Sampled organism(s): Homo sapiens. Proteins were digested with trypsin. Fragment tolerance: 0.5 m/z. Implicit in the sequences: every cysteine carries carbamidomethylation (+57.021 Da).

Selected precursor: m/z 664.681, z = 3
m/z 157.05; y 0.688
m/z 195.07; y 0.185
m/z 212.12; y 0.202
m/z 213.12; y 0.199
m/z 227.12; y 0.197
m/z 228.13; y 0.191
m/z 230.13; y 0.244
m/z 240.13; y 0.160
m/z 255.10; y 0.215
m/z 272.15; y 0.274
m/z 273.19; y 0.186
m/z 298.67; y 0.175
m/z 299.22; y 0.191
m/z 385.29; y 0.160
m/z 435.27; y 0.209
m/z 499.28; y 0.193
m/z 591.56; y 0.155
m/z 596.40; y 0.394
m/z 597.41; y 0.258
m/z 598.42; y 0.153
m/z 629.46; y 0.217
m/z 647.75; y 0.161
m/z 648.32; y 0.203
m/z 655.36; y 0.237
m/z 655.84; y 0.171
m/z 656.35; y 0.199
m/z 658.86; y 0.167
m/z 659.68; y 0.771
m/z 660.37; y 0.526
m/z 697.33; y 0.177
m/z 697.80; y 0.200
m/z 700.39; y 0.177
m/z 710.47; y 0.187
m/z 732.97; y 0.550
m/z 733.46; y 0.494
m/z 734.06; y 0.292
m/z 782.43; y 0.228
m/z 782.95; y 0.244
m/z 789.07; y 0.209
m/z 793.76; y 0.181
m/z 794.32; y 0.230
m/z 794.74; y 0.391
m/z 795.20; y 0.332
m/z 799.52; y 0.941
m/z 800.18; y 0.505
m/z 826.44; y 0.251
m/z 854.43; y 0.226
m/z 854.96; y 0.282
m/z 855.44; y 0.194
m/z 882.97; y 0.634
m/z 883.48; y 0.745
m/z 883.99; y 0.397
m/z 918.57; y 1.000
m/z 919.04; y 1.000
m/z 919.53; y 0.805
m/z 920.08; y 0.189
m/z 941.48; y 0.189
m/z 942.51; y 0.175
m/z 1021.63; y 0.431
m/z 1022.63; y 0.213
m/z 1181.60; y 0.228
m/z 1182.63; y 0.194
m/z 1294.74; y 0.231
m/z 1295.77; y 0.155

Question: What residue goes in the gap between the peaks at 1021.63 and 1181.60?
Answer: The step is 159.97; cysteine (C) with carbamidomethylation has residue mass 160.03 and matches it.

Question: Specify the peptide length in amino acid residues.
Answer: A total of 19 residues.

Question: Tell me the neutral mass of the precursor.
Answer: The m/z less the proton mass (1.00728), all multiplied by 3, is 1991.021 Da.

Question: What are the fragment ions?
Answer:
- y8, 1021.63
- y9 +C, 1181.60
- y9(2+), 591.56
- y10 +L, 1294.74
- y10(2+), 648.32
- y11(2+) +V, 697.80
- y12(2+) +A, 732.97
- y13(2+) +V, 782.43
- y15(2+) +GS, 854.43
- y16(2+) +G, 882.97
- y17(2+) +A, 918.57
- b2 +GV, 157.05
- y5-H2O, 629.46
- parent-H2O(3+), 658.86
- y8 13C, 1022.63
- y9 13C, 1182.63
- y10 13C, 1295.77

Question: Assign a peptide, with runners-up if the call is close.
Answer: GVAGGSVAVLCPYNRKESK - 99%

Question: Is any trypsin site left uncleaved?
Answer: The missed-cleavage count is 2, with no cut after R15 and K16.

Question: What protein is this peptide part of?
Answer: Polymeric immunoglobulin receptor (PIGR, P01833), residues 361 to 379.